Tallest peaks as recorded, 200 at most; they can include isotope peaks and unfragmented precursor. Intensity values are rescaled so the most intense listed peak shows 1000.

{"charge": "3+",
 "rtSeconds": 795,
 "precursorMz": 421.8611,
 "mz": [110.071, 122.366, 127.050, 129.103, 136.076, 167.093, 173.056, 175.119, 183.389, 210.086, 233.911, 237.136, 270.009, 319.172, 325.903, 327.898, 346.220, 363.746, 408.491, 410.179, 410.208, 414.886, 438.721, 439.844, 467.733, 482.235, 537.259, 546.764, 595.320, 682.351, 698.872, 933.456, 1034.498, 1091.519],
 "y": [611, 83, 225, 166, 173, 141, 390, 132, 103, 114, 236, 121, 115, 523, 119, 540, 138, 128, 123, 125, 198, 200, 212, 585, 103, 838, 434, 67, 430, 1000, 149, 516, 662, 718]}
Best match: GDGTGGHSIYGSR (prob. 0.99)
PTMs: none | Molecular formula: C51H78N18O20 | Calculated monoisotopic mass: 1262.5640 Da | Cleavages seen: 10 of 12 | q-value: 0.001 | From protein: Peptidyl-prolyl cis-trans isomerase (Ppib, A0A7M6UEA8) | Residues: 96-108 | Order not fixed by the main ion series: G1-D2, G11-S12
Fragment annotation:
imm(H): 110.07
imm(Y): 136.08
b2: 173.06
y1: 175.12
y3: 319.17
y7++: 410.21
y8++: 438.72
y4: 482.24
y11-H2O++: 537.26
y5: 595.32
y6: 682.35
y9: 933.46
y10: 1034.50
y11: 1091.52

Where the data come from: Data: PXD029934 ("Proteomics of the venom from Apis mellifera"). Sample: Apis mellifera. Recorded for this sample: material: crude venom. Cleavage enzyme: trypsin. Measured on Q Exactive HF-X.